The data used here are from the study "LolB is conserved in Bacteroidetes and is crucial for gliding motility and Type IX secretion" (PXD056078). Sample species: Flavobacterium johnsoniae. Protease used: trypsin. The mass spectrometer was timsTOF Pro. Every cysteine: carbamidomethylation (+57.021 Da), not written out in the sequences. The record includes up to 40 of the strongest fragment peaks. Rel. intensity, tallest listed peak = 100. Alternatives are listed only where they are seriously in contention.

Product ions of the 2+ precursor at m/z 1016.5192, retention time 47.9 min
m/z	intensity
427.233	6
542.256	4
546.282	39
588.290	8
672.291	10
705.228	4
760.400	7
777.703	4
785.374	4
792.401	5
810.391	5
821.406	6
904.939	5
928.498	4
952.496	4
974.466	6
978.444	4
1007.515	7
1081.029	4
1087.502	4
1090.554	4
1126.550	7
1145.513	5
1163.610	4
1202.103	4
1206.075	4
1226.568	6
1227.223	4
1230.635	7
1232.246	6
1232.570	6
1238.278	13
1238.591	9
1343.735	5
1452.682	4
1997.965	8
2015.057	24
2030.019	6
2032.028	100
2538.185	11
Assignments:
* 546.282 = y5
* 672.291 = b6-NH3
* 1007.515 = precursor-H2O++
* 1230.635 = y11
* 1126.550 = b10-NH3
* 427.233 = b4
* 1343.735 = y12
* 785.374 = b7-NH3
* 952.496 = y17++
* 542.256 = b5
Proposed peptide: QQGIDFLNNLETIPTSNK (prob. 0.90)
PTMs: none
Theoretical neutral mass: 2031.0273 Da
Error: -1.7 ppm
Residues the ladder does not order: Q2-I4, N8-I13, P14-K18